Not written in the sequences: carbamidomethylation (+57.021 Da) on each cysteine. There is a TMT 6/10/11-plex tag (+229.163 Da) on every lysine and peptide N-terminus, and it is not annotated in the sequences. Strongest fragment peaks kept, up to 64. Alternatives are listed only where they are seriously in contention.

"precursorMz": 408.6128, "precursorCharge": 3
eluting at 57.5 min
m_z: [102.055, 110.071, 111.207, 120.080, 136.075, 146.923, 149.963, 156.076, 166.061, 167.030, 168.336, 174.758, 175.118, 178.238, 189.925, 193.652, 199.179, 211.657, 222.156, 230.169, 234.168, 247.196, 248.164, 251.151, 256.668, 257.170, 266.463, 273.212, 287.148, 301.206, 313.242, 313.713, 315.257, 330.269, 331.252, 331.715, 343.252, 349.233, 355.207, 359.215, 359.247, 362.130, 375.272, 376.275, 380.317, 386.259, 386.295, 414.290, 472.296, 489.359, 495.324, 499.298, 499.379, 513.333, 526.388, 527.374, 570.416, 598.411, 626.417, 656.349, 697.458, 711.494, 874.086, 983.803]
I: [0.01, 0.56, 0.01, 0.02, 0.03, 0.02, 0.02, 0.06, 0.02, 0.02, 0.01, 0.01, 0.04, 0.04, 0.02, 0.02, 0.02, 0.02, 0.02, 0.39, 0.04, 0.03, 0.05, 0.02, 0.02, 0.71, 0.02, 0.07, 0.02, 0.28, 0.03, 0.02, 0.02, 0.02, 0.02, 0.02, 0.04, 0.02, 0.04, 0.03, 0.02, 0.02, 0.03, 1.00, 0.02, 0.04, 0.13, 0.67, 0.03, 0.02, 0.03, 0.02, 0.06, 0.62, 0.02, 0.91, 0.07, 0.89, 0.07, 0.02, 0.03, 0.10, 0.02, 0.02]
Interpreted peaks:
376.275	y1
527.374	b3
598.411	b4
257.170	y2++
513.333	y2
110.071	H immonium
230.169	whole tag
711.494	b5
570.416	a4
626.417	y3
499.379	a3
343.252	b1
697.458	y4
495.324	y2-H2O
251.151	int LH
359.247	y1-NH3
315.257	a1
313.713	y3++
349.233	y4++
Peptide call: LLAALHK
Assignment confidence: medium
Close rivals: LALALHK (very low)
Measured neutral mass: 1222.817 Da

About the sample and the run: Sampled organism(s): Felis catus. Recorded for this sample: material: kidney cortex. The protease here was trypsin. The instrument used was Orbitrap Fusion Lumos.